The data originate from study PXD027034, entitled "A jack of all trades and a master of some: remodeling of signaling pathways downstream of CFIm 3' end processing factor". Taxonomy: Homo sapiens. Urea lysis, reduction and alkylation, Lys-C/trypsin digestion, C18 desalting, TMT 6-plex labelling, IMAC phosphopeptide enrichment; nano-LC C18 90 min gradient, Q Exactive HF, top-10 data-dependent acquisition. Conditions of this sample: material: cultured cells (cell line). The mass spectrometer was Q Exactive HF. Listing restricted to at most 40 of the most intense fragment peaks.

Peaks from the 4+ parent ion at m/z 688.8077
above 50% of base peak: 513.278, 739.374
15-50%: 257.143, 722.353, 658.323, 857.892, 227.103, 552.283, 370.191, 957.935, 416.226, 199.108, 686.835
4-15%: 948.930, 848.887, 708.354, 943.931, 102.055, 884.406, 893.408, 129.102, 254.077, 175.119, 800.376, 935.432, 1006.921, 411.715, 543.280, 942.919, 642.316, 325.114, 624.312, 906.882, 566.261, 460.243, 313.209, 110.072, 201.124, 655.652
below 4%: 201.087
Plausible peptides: none found
Precursor neutral mass: 2751.202 Da